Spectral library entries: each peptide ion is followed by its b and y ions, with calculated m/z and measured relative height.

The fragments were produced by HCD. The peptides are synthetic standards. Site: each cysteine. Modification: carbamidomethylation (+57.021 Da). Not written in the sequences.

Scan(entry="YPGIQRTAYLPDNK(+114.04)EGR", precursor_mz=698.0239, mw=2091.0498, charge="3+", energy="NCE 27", mzs=[175.119, 232.140, 261.123, 318.145, 359.186, 361.183, 431.229, 444.240, 465.225, 521.767, 525.772, 582.314, 603.321, 688.354, 689.341, 717.364, 767.392, 831.421, 832.391, 887.473, 887.963, 916.474, 929.444, 965.000, 1042.528, 1050.537, 1163.621, 1205.591], intensities=[20, 50, 50, 30, 20, 40, 20, 250, 780, 90, 210, 170, 30, 20, 40, 130, 30, 150, 110, 150, 50, 560, 1000, 270, 60, 210, 240, 20], annotation=["y1", "y2", "b2", "b3", "y5^2", "y3", "b4", "b8^2", "y7^2", "y8^2", "b9^2", "b10^2", "y4", "b12^2", "y11^2", "y5", "y12^2", "y13^2", "y6", "b8", "y14^2", "y15^2", "y7", "y16^2", "y8", "b9", "b10", "y9"])

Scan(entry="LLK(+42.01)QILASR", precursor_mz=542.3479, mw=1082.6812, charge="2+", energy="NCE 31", mzs=[175.119, 227.175, 262.151, 333.188, 397.281, 429.264, 446.272, 485.806, 525.340, 559.356, 638.424, 687.415, 751.508, 857.520, 970.604], intensities=[60, 180, 110, 280, 340, 520, 460, 170, 120, 570, 50, 1000, 10, 890, 90], annotation=["y1", "b2", "y2", "y3", "b3", "y7^2", "y4", "y8^2", "b4", "y5", "b5", "y6", "b6", "y7", "y8"])

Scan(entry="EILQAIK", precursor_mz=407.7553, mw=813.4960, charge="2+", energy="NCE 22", mzs=[147.113, 230.150, 243.134, 260.197, 286.692, 331.234, 343.234, 459.293, 572.377, 685.461], intensities=[380, 20, 100, 170, 490, 750, 20, 770, 1000, 20], annotation=["y1", "y4^2", "b2", "y2", "y5^2", "y3", "y6^2", "y4", "y5", "y6"])

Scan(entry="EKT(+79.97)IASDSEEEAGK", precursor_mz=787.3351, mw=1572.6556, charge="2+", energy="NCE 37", mzs=[147.113, 204.134, 258.145, 275.171, 404.214, 533.257, 662.299, 749.331, 864.358, 951.390, 1022.427, 1135.511], intensities=[270, 370, 550, 580, 270, 270, 140, 320, 180, 540, 1000, 290], annotation=["y1", "y2", "b2", "y3", "y4", "y5", "y6", "y7", "y8", "y9", "y10", "y11"])

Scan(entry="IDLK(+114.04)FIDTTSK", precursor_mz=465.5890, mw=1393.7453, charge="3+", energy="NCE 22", mzs=[147.113, 218.624, 229.118, 234.145, 276.137, 292.674, 332.679, 335.193, 342.202, 366.208, 406.213, 422.750, 436.240, 480.263, 527.282, 530.787, 551.267, 583.824, 584.340, 641.338, 664.351, 731.409, 811.420, 844.493, 1053.557], intensities=[10, 20, 190, 30, 30, 110, 90, 60, 40, 80, 70, 70, 170, 40, 130, 10, 1000, 360, 320, 320, 310, 370, 200, 20, 10], annotation=["y1", "y4^2", "b2", "y2", "y5^2", "b4^2", "y6^2", "y3", "b3", "b5^2", "y7^2", "b6^2", "y4", "b7^2", "y8^2", "b8^2", "y5", "y9^2", "b4", "y10^2", "y6", "b5", "y7", "b6", "y8"])